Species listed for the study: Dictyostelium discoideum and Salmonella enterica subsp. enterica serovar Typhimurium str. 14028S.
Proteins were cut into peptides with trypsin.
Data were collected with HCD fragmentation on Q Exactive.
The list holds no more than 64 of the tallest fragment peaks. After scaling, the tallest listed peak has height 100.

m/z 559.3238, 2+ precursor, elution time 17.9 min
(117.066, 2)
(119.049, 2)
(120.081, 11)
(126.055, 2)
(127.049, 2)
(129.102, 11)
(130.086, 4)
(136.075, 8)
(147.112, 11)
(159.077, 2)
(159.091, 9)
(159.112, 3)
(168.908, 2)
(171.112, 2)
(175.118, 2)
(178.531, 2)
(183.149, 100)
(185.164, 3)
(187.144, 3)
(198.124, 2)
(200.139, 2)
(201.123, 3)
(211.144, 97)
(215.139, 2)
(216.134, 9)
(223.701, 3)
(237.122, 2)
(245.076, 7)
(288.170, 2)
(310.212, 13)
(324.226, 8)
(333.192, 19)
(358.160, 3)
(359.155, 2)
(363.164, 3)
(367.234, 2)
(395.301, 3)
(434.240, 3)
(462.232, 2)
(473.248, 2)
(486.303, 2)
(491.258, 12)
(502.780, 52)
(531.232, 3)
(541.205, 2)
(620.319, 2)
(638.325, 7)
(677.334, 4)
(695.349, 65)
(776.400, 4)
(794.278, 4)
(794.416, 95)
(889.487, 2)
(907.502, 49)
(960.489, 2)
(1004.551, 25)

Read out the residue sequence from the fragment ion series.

For the precursor at m/z 559.3238 in charge state 2+, the neutral mass is 1116.633 Da.

The y ions, taken from the C-terminus, build up from water plus a proton (19.018):
y1 147.112: +128.094 = K
y2 333.192: +186.080 = W
y3 434.240: +101.048 = T
y4 491.258: +57.018 = G
y5 638.325: +147.067 = F
y6 695.349: +57.024 = G
y7 794.416: +99.067 = V
y8 907.502: +113.086 = L/I
y9 1004.551: +97.049 = P
Delta (MH+ - last y): 113.09 = L/I

With a proton (1.007) as the starting point, the b ladder from the N-terminus reads:
b2 211.144: +210.137 = perhaps L/I + P (order unknown)
b3 324.226: +113.082 = L/I

The match is the peptide IPLVGFGTWK. Its calculated mass is 1116.633 Da. Telling L from I takes more than these masses.

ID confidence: high
Marked peaks: 120.081 is immonium F, 129.102 is y1-H2O, 130.086 is y1-NH3, 147.112 is y1, 159.077 is GT internal, 159.091 is immonium W, 183.149 is a2, 211.144 is b2, 310.212 is PLV internal, 324.226 is b3, 333.192 is y2, 363.164 is GFGT internal, 367.234 is PLVG internal, 434.240 is y3, 473.248 is y4-H2O, 491.258 is y4, 502.780 is y9++, 620.319 is y5-H2O, 638.325 is y5, 677.334 is y6-H2O, 695.349 is y6, 776.400 is y7-H2O, 794.416 is y7, 889.487 is y8-H2O, 907.502 is y8, 1004.551 is y9